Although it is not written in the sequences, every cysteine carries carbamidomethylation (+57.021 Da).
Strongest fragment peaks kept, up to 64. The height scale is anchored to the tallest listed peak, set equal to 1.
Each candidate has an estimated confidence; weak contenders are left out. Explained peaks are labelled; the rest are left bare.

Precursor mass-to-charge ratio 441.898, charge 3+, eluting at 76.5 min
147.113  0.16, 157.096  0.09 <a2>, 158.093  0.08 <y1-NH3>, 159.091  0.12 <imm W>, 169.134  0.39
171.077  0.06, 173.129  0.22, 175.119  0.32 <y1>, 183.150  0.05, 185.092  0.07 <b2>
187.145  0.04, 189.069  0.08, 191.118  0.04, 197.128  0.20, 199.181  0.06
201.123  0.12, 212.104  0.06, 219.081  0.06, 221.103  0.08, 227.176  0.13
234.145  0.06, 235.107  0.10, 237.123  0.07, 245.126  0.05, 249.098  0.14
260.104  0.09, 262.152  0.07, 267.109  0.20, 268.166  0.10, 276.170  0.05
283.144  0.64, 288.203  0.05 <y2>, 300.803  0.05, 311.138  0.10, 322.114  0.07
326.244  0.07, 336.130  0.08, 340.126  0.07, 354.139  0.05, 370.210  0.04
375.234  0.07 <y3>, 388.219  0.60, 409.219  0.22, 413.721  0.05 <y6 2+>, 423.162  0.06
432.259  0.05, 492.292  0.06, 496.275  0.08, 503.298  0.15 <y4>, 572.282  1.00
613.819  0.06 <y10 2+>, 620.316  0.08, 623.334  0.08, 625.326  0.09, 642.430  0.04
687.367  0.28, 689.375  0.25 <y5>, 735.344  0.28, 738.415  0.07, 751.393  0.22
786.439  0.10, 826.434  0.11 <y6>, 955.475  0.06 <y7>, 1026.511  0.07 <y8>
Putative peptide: PSLAEHWQSIR
Confidence in the match: 99%
Modified residues: none; Share of listed intensity explained: 18%; From protein: Microsomal triglyceride transfer protein large subunit (Mttp, D4A1W8); Protein's organism: Rattus norvegicus; Order taken from the database: none

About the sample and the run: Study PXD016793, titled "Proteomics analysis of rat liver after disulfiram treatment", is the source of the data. The sample analysed here came from Rattus norvegicus. The sample was digested using trypsin. MS2 spectra: HCD, acquired on Q Exactive.